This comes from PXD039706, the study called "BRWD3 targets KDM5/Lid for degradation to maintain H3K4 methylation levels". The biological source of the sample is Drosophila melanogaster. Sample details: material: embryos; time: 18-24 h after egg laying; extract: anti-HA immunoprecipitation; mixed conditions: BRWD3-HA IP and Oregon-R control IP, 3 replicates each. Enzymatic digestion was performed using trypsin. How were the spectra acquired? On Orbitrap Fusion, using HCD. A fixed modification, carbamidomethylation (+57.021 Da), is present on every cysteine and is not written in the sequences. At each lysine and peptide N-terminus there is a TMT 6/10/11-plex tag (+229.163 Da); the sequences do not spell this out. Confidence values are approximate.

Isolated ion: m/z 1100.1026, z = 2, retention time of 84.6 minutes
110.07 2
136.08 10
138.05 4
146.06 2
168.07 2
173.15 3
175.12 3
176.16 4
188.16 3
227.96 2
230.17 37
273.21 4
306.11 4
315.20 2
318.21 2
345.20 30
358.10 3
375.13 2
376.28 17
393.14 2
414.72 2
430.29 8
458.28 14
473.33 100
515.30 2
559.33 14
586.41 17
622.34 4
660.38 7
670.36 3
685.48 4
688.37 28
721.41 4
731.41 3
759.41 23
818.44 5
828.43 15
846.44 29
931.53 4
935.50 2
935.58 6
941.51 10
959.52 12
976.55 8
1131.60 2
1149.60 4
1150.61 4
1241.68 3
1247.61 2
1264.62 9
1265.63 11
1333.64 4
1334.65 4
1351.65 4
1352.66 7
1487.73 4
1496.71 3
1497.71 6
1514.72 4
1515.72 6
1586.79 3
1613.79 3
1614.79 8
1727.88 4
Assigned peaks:
Imm-Y: 136.08
intact tag: 230.17
internal W[+3.9949]D: 306.11
b1: 345.20
internal W[+3.9949]DS-H2O: 375.13
y1: 376.28
internal W[+3.9949]DS: 393.14
a2: 430.29
b2: 458.28
y2: 473.33
b3: 559.33
y3: 586.41
a4: 660.38
b4-H2O: 670.36
y4: 685.48
b4: 688.37
a5: 731.41
b5: 759.41
a6: 818.44
b6-H2O: 828.43
b6: 846.44
a7: 931.53
y6: 935.58
b7-H2O: 941.51
b7: 959.52
b8: 1149.60
b8 isotope: 1150.61
b9: 1264.62
b9 isotope: 1265.63
b10-H2O: 1333.64
b10-H2O isotope: 1334.65
b10: 1351.65
b11-H2O: 1496.71
b11: 1514.72
b11 isotope: 1515.72
b12: 1613.79
Candidate: DITEASIW[+3.9949]DSYVLPK
Confidence: good, 90%
Other possibilities: none
Modified residues: oxidation to kynurenine on W8
Chemical formula: C95[13C]8H161N19[15N]2O31
Bond coverage: 14 of 14
Stretches of unproven order: none